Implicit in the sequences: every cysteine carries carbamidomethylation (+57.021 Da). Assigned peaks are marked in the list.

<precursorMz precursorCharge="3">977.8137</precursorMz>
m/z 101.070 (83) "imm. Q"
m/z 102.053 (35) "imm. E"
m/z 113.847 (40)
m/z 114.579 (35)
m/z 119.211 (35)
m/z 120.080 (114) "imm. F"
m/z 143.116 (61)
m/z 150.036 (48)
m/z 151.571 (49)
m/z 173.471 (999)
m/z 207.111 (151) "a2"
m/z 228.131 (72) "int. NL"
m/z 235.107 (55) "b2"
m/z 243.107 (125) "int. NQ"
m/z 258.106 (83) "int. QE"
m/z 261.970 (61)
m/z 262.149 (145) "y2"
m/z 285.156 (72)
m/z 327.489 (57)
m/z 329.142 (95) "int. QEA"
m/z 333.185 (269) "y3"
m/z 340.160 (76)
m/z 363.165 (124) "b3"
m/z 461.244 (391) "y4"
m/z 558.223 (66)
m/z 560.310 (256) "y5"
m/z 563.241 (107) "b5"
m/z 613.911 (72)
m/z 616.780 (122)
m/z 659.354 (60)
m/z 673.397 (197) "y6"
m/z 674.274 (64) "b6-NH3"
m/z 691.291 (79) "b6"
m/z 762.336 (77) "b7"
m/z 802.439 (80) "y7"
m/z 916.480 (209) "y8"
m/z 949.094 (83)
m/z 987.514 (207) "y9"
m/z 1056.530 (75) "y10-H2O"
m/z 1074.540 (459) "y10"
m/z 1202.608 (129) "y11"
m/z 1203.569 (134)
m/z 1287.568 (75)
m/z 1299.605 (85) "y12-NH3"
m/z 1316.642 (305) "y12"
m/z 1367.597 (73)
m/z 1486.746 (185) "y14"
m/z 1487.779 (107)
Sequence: SFQEAQANLNEAAAGLNQSANELVQASR
Match confidence: confident
Mods: none; Formula: C121H195N39O46; Bonds covered: 17 of 27; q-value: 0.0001; Order not fixed by the main ion series: S1-F2, E4-A5, N8-A14, G15-L16, S27-R28

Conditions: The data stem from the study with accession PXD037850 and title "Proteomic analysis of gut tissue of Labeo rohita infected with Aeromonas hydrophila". Biological source: Labeo rohita. Sample conditions: material: intestine tissue; treatment: vehicle (PBS injection); time: 48 hours post infection. Peptides were produced with trypsin as the protease. Fragment spectra were generated by HCD and measured on Orbitrap Fusion.